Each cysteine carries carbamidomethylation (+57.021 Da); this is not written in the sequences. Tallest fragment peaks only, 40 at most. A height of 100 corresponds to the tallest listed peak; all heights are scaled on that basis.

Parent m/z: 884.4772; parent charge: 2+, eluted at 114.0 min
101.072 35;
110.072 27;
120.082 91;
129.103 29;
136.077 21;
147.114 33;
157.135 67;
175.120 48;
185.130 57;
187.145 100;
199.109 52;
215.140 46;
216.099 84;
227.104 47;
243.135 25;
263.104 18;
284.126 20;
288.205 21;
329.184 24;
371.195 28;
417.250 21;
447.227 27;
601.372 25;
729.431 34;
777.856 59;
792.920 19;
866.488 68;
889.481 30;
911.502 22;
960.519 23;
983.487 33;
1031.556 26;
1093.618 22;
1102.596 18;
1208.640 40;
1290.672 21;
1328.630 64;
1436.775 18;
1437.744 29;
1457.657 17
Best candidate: AIFDIDNIHQAIIER, probability 99%
Molecular formula: C79H126N22O24
Theoretical neutral mass: 1766.9315 Da
Mass error: +4.7 ppm
Protein match: Band 7 domain-containing protein (SLP3, A0A1D8PTU3)
Protein's organism: Candida albicans
Neutral mass: 1766.940 Da
Matched peaks: 101.072 is Imm-Q | 110.072 is Imm-H | 120.082 is Imm-F | 157.135 is a2+ | 175.120 is y1+ | 185.130 is b2+ | 417.250 is y3+ | 447.227 is b4+ | 601.372 is y5+ | 729.431 is y6+ | 866.488 is y7+ | 1093.618 is y9+ | 1208.640 is y10+ | 1436.775 is y12+

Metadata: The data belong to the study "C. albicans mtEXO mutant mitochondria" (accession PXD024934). Sample source (organism): Candida albicans. Experimental condition: material: isolated mitochondria; extract: FASP trypsin digest. The sample was digested using trypsin. Fragment spectra were generated by HCD and measured on LTQ Orbitrap Elite.